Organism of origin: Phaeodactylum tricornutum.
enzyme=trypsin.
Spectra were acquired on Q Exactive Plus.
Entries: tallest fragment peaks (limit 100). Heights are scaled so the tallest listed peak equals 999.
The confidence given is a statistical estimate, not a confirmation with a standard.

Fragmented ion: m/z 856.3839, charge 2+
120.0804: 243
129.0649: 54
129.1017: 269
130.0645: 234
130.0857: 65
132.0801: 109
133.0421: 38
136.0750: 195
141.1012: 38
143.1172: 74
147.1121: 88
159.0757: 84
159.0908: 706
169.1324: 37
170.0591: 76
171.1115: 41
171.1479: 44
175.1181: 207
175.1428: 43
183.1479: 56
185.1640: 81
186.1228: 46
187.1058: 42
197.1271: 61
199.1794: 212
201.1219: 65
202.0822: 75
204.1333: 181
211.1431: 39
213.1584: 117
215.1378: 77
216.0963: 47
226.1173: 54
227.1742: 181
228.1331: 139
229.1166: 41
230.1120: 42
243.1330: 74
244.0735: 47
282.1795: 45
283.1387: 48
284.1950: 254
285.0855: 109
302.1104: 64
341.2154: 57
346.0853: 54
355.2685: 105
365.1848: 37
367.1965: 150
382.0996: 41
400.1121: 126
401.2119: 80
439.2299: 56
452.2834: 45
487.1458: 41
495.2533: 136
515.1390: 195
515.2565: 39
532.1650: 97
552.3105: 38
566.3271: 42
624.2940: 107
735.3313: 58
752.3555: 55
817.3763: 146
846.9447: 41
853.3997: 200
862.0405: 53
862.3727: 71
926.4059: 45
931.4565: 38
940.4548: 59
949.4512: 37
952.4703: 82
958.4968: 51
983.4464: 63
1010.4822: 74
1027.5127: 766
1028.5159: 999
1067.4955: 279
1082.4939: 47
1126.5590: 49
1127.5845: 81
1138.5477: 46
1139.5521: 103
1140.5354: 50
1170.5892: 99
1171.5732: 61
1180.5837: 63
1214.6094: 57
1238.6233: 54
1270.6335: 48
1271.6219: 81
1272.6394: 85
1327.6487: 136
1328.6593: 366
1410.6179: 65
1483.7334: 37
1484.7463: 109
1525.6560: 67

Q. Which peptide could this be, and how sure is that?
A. WDDDIDVTQEGAYGK (90%)

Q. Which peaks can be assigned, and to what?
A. 159.0908 (immonium W), 1067.4955 (y10), 129.1017 (y1-H2O), 853.3997 (y8), 136.0750 (immonium Y), 204.1333 (y2), 367.1965 (y3), 495.2533 (y5), 624.2940 (y6), 532.1650 (b4), 147.1121 (y1), 952.4703 (y9), 1525.6560 (y14), 130.0857 (y1-NH3), 302.1104 (b2), 1180.5837 (y11), 735.3313 (y7-NH3), 752.3555 (y7), 346.0853 (int DDD), 186.1228 (y2-H2O), 187.1058 (y2-NH3)

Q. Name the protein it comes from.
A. Methyltransferase domain-containing protein (PTTT1_LOCUS41495, A0A8J9SFU0), residues 54 to 68.

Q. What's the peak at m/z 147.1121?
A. m/z 147.1121: y1, the last residue (K), charge 1+.

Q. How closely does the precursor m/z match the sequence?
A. Theoretical m/z 856.3759; mass error +9.3 ppm.

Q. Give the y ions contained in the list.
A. y1, y2, y3, y5, y6, y7, y8, y9, y10, y11 and y14.